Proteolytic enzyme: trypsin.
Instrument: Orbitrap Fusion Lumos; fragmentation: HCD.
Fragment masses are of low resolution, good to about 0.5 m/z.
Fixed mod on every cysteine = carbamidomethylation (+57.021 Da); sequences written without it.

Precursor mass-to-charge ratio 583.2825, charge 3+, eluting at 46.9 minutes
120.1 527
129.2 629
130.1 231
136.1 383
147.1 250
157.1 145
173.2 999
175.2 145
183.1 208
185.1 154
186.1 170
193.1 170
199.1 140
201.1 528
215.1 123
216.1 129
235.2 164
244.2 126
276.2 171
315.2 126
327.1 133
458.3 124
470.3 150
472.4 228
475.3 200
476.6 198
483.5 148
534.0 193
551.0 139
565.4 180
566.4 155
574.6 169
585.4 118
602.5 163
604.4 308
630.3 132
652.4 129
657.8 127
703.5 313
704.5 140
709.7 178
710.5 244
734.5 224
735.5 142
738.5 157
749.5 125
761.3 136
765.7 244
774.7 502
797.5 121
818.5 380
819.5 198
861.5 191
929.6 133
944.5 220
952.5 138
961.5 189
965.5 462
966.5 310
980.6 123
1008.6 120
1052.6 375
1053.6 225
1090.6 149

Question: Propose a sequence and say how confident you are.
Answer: SLESQLEEAEERAEK
Probability correct: 99%

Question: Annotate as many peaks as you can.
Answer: y1 = 147.1, y2 = 276.2, y6 = 761.3, y8 = 961.5, y9 = 1090.6, y10++ = 602.5, y12++ = 709.7, y13++ = 774.7, b2 = 201.1, y1-H2O = 129.2, b2-H2O = 183.1, a2 = 173.2

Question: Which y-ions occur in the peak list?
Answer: y1, y2, y6, y8, y9, y10, y12 and y13.

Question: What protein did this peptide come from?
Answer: Tropomyosin (A0A913Y901), residues 185 to 199.

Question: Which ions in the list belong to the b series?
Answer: b2.

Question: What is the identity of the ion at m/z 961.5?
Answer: That peak, m/z 961.5, is y8: the last 8 residues (EAEERAEK), charge 1+.